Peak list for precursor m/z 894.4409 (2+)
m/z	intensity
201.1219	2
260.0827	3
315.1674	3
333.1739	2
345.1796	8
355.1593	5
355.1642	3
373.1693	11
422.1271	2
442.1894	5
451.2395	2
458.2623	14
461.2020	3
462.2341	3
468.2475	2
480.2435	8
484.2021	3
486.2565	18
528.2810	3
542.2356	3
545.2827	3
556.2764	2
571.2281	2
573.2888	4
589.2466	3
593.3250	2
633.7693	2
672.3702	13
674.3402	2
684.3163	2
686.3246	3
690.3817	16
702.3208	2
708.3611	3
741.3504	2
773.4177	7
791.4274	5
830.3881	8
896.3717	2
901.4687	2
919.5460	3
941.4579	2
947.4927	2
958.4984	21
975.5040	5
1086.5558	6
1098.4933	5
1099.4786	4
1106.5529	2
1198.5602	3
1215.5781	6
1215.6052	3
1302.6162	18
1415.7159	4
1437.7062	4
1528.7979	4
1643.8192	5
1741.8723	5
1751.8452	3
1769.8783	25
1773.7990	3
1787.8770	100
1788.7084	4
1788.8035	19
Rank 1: GSDLLSEQGQT(-h2o)PLFDAK [medium]
Precursor neutral mass: 1786.867 Da
Fragment assignments: 201.1219 is y2-NH3, 260.0827 is b3, 315.1674 is y3-H2O, 333.1739 is y3, 355.1593 is b4-H2O, 373.1693 is b4, 451.2395 is y8++, 458.2623 is a5, 462.2341 is y4-H2O, 468.2475 is b5-H2O, 480.2435 is y4, 486.2565 is b5, 573.2888 is b6, 593.3250 is y5, 672.3702 is y6-H2O, 684.3163 is b7-H2O, 690.3817 is y6, 702.3208 is b7, 708.3611 is y13++, 773.4177 is y7, 830.3881 is b8, 901.4687 is y8, 941.4579 is y9-NH3, 958.4984 is y9, 1086.5558 is y10, 1098.4933 is b11, 1198.5602 is y11-NH3, 1215.6052 is y11, 1302.6162 is y12, 1415.7159 is y13, 1437.7062 is b14-H2O, 1528.7979 is y14, 1643.8192 is y15, 1787.8770 is precursor

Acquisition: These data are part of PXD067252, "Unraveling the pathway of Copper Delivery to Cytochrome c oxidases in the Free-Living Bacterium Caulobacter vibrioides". Sample species: Caulobacter vibrioides NA1000. Conditions of this sample: strain: NA1000; material: whole cells. Proteins were digested with trypsin. Which instrument? timsTOF Pro.